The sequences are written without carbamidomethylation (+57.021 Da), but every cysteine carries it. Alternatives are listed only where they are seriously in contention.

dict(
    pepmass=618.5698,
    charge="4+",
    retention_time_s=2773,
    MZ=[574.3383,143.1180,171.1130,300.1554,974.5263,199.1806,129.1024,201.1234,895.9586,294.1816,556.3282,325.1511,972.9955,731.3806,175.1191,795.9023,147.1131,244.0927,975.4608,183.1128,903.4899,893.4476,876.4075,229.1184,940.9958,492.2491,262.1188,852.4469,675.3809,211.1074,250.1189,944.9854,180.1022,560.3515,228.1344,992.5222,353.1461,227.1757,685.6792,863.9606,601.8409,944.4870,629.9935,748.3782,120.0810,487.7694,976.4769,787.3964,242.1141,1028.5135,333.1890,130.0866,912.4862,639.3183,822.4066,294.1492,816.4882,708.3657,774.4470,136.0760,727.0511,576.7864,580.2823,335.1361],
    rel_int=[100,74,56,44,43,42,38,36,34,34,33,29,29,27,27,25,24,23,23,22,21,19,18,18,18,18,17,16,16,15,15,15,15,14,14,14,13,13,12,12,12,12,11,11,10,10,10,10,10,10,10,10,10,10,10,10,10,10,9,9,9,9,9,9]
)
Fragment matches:
143.1180 → a2+
171.1130 → b2+
300.1554 → b3+
129.1024 → y1-H2O+
895.9586 → y16++
972.9955 → y18++
731.3806 → y13++
795.9023 → y14++
147.1131 → y1+
940.9958 → y18-CH4SO++
492.2491 → y4+
852.4469 → y15++
944.9854 → y17++ M+1
863.9606 → y16-CH4SO++
601.8409 → y10++
944.4870 → y17++
629.9935 → y17+++
120.0810 → F immonium
242.1141 → internal-GPS
1028.5135 → y19-NH3++
130.0866 → y1-NH3+
912.4862 → y17-CH4SO++
639.3183 → y5+
294.1492 → y2+
Proposed peptide: AVEVQGPSLESGDHGKIKFPTM(ox)K
Certainty: 0.99
Modified residues: oxidation on M22
Elemental formula: C108H175N29O35S
Calculated mass: 2470.2526 Da
Mass error: -1.0 ppm
Species: Homo sapiens
Neutral mass: 2470.250 Da
Order not fixed by the main ion series: A1-V2, V4-Q5, S11-D13, H14-K18, P20-T21

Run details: The biological source of the sample is Homo sapiens. Sample conditions: clinical group: histologically normal; time: fetal; material: gut; extract: basic reversed-phase peptide fractionation; method: basic reversed-phase fractionation, LTQ Orbitrap Elite; fraction: 22. Digested with trypsin. Fragmentation: HCD.